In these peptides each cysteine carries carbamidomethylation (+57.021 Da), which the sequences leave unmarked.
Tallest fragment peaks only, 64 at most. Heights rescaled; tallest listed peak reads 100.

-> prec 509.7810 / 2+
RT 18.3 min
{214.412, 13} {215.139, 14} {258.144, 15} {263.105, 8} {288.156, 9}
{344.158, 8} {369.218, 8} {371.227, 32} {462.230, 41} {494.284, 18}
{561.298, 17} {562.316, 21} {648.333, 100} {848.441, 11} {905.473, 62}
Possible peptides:
1) IGK(+72.02)SVTADR | medium, 75%
2) none of these | very low, 25%
Neutral mass: 1017.547 Da
Matched peaks: 258.14 -> internal-GK(+72.02), 288.16 -> internal-K(+72.02)S, 344.16 -> y3-NH3+, 371.23 -> b3+, 462.23 -> y4+, 561.30 -> y5+, 648.33 -> y6+, 848.44 -> y7+, 905.47 -> y8+

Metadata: The biological material was derived from Homo sapiens. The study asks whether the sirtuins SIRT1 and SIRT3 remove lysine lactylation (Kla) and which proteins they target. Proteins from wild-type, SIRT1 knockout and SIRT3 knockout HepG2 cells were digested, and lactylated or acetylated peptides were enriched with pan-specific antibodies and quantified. For digestion, trypsin was used. The measurements used Q Exactive HF as the mass spectrometer and HCD for fragmentation.